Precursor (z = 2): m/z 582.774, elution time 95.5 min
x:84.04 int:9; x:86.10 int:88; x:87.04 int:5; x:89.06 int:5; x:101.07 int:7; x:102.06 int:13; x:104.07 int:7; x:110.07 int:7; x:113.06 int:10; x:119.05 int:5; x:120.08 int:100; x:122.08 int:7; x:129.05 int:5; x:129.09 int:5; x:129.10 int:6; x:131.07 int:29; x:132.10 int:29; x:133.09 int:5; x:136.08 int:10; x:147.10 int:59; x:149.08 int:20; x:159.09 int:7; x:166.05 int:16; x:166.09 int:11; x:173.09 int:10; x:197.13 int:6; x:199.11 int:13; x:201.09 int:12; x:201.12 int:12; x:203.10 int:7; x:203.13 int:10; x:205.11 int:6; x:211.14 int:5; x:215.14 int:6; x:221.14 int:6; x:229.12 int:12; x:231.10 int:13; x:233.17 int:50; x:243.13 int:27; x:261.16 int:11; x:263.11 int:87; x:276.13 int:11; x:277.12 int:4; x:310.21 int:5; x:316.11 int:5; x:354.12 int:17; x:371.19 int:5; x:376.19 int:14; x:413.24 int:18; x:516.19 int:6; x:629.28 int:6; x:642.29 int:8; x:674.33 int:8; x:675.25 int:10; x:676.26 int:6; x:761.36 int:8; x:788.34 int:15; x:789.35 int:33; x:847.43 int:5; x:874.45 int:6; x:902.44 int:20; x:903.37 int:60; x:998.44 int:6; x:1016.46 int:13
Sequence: LDFEHFLPM(+15.99)
Estimated confidence: 99%
Modifications: oxidation on M9; Elemental formula: C55H77N11O15S; Intensity explained: 43%; Backbone bonds with an ion: 6 of 8; Neutral mass: 1163.533 Da
Explained peaks:
166.05: y1
263.11: y2
229.12: b2
376.19: b3
642.29: b5
789.35: b6
902.44: b7
199.11: y2-CH4SO
201.12: a2
761.36: a6
874.45: a7
84.04: imm(E-H2O)
86.10: imm(L/I)
102.06: imm(E)
110.07: imm(H)
120.08: imm(F)

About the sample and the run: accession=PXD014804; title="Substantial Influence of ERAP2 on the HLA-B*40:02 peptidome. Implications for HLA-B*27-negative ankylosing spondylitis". The biological source of the sample is Homo sapiens. The spectra come from peptides that were not subjected to protease digestion. Instrument: Q Exactive; fragmentation: HCD.